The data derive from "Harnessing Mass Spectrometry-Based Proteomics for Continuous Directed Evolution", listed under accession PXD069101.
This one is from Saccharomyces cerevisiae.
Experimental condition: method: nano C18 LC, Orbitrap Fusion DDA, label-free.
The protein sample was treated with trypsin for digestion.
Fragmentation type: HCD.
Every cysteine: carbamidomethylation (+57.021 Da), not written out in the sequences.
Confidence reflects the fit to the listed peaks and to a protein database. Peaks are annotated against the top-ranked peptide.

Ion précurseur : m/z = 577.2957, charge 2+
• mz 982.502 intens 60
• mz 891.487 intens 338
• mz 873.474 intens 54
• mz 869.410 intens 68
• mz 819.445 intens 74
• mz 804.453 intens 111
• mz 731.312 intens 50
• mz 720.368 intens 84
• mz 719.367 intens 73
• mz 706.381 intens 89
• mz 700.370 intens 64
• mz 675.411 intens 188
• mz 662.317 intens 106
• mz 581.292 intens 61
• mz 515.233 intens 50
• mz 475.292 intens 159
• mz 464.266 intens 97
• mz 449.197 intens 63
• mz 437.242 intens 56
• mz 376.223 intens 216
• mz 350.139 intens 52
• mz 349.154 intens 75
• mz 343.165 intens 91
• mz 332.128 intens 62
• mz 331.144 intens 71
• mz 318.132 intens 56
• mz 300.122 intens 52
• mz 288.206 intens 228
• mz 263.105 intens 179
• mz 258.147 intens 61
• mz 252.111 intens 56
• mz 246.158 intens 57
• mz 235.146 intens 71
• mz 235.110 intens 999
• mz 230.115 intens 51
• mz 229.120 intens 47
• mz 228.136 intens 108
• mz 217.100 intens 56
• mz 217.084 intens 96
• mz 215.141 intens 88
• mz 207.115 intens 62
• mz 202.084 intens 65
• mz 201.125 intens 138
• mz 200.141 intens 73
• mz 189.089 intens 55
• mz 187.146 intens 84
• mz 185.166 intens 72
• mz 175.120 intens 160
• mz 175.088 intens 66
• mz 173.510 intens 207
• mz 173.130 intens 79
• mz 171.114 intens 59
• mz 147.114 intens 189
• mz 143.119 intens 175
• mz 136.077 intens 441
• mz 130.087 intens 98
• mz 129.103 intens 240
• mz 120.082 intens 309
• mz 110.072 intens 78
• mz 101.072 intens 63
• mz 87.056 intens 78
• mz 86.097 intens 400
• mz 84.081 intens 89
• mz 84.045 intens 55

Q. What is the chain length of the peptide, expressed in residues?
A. Length: 10 residues.

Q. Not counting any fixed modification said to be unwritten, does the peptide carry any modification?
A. No, none.

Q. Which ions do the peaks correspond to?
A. 147.114 (y1 +K); 376.223 (y3 +TQ); 475.292 (y4 +V); 675.411 (y6 +TV); 804.453 (y7 +E); 891.487 (y8 +S); 263.105 (b2 +DF); 350.139 (b3 +S); 129.103 (y1-H2O); 130.087 (y1-NH3); 258.147 (y2-NH3); 873.474 (y8-H2O); 437.242 (y8-H2O++); 332.128 (b3-H2O); 235.110 (a2); 300.122 (SET-H2O internal); 318.132 (SET internal); 84.045 (imm(E-H2O)); 84.081 (imm(K-NH3)); 101.072 (imm(Q)); 120.082 (imm(F))

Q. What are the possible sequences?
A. DFSETVVTQK - 99%

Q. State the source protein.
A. tRNA N6-adenosine threonylcarbamoyltransferase (KAE1, P36132), residues 365 to 374.

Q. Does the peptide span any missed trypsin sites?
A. None were missed.

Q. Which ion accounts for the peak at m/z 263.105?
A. You are looking at b2 at m/z 263.105, which corresponds to the first 2 residues (DF), charge 1+.